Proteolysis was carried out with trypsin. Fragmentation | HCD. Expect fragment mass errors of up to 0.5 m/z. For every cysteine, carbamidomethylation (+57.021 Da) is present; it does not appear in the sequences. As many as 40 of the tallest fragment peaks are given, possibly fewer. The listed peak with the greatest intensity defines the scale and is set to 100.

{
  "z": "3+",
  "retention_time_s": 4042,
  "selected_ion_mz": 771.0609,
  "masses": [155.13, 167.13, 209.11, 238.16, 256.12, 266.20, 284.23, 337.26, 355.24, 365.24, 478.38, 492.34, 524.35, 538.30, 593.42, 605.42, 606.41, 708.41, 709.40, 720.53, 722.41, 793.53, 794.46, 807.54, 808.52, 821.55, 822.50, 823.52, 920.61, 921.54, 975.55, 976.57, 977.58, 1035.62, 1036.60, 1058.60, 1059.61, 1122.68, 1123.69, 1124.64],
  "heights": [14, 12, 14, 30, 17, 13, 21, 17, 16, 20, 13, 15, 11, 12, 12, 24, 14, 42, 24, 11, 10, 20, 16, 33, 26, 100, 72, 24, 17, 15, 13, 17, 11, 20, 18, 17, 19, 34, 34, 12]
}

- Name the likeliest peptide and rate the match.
  1. AVGHLDDLPGTLSDLSDLHAHK (99%)

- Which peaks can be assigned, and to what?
  821.55 (b8), 708.41 (b7), 1122.68 (y10), 807.54 (y7), 709.40 (b7 13C), 605.42 (y5), 284.23 (y2), 365.24 (b4), 1035.62 (y9), 793.53 (a8 or y15-18^2), 1058.60 (b11-18), 920.61 (y8), 337.26 (y3-18 or a4), 355.24 (y3), 492.34 (y4), 266.20 (y2-18), 478.38 (b5), 975.55 (b10), 593.42 (b6), 720.53 (y6)

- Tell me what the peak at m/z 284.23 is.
  That peak, m/z 284.23, is y2: the last 2 residues (HK), charge 1+.